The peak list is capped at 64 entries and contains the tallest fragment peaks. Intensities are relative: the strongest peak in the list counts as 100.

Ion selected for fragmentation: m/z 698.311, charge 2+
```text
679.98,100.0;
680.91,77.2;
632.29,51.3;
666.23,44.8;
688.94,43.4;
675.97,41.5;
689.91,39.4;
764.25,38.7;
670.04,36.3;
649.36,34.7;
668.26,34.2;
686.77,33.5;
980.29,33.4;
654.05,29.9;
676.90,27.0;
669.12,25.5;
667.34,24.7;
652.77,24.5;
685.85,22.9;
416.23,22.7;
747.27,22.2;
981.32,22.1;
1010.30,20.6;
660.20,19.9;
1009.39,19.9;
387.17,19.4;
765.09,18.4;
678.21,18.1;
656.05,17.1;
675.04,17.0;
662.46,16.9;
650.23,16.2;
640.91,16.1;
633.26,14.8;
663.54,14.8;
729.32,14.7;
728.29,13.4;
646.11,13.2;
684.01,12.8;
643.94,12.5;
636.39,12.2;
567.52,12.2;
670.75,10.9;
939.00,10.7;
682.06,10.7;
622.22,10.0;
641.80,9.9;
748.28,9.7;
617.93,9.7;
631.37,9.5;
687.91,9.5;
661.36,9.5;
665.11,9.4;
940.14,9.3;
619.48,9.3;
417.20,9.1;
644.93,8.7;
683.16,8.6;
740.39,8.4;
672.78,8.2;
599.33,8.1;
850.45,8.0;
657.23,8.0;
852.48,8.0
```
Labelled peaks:
ion	m/z
y(3)	416.23
y(5)	632.29
y(8)	1009.39
b(3)	387.17
b(5)	649.36
b(6)	764.25
b(8)	980.29
y(6)-H2O	729.32
y(6) or b(6)-NH3	747.27
precursor-H2O^2	688.94
y(5) isotope	633.26
b(5) isotope	650.23
b(6) isotope	765.09
b(8) isotope	981.32
Peptide call: RDDFDDTDQLR
Confidence: 25%
Not ruled out: something else, probability 75%

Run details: The sample was prepared from Mus musculus. Sample conditions: material: pulmonary artery smooth muscle cells; genotype: BMPR2 mutant, PERK conditional knockout; treatment: hypoxia. The digestion used trypsin. The instrument was Orbitrap Fusion ETD. Fragments were measured at unit resolution, so match them within 0.5 m/z.